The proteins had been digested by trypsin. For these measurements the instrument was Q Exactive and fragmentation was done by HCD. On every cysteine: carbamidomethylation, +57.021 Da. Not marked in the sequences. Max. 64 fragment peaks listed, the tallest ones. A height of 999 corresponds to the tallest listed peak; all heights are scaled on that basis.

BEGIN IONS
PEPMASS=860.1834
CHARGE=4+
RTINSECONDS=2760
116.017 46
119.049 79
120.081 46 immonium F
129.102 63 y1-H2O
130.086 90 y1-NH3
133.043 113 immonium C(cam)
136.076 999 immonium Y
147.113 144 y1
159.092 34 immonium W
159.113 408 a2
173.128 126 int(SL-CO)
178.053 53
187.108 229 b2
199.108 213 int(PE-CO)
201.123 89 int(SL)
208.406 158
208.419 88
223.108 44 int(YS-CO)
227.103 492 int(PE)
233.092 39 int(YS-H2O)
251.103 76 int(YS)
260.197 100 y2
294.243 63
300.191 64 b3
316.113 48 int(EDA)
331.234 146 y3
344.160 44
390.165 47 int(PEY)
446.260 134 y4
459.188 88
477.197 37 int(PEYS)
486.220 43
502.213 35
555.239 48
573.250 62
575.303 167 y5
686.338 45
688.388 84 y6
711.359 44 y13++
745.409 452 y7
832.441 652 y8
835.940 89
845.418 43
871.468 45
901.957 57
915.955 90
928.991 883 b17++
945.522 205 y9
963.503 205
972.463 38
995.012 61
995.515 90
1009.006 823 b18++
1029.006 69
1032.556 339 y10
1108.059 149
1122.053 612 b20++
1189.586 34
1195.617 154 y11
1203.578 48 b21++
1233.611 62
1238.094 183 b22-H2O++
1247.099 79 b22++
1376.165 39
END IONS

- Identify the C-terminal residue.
  It is lysine (K).

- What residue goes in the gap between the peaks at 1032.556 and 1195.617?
  Gap: 163.061 | Match: tyrosine (Y) | Residue mass: 163.063

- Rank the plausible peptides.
  SVIWNFIRPIRASSGGDCPEYSLSGIEDALK [0.99]